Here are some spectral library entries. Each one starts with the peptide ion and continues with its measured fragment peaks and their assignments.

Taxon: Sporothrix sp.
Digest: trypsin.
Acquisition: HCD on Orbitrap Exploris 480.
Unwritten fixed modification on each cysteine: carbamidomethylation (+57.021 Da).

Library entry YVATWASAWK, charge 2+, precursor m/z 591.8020
120.081   82; 129.102   37 y(1)-H2O; 130.086   15 y(1)-NH3;
132.077   32; 133.043   6; 136.076   100 immonium Y;
143.118   8; 147.113   27 y(1); 159.092   15 immonium W;
159.113   7; 169.134   21; 171.113   5;
175.119   13; 215.139   7; 216.095   6;
217.137   26; 226.119   5; 230.115   5 internal-ASA;
235.110   10; 235.144   57 a(2); 244.131   6;
244.166   14; 245.134   9; 246.128   7;
262.142   8; 263.139   20 b(2); 275.082   7;
302.154   13; 333.191   7 y(2); 349.172   11;
450.287   6; 468.293   14; 475.265   11;
491.263   8 y(4); 507.299   6; 510.745   8;
558.302   17; 562.297   8 y(5); 570.263   6;
597.286   7; 600.313   7; 622.296   12;
692.328   11 b(6); 700.418   12; 721.363   29;
728.410   32; 748.382   8 y(6); 768.471   11;
785.356   16; 827.429   6; 834.446   13;
847.482   17; 849.430   8 y(7); 875.482   25;
882.414   12; 883.421   17; 898.454   6;
920.464   24 y(8); 938.576   10; 960.566   9;
981.514   6; 988.563   8; 1019.501   6;
1020.484   9
Posterior probability: 99%

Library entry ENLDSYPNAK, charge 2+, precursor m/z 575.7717
120.081   38; 127.087   21; 129.066   10;
129.102   71 y(1)-H2O; 130.086   13 y(1)-NH3; 136.076   28 immonium Y;
143.082   10; 145.097   12; 147.113   23 y(1);
155.081   24; 157.061   11; 157.096   14;
159.076   11; 171.076   20; 172.109   10;
175.119   32; 181.062   10; 186.088   16;
199.071   15; 200.103   32; 212.103   20;
216.098   10 a(2); 217.119   21; 217.136   15;
226.084   34 b(2)-H2O; 226.120   18; 228.135   14;
244.094   38 b(2); 244.130   12; 245.076   12;
245.130   13; 249.124   19; 277.118   12;
283.140   21 internal-PNA; 294.146   16; 314.172   48;
315.170   12 y(3)-NH3; 331.163   10; 339.167   12 b(3)-H2O;
382.706   42; 385.182   11; 391.161   14;
400.231   11; 412.218   16 y(4)-NH3; 428.213   22;
429.247   100 y(4); 466.242   13; 497.289   12;
554.307   25; 592.315   15 y(5); 642.336   10;
649.338   10; 653.378   11; 667.354   37;
679.341   39 y(6); 713.365   14; 764.404   62;
794.370   44 y(7); 821.426   81; 876.432   29;
907.453   28 y(8); 932.451   11; 933.463   11;
949.499   10
Posterior probability: 99%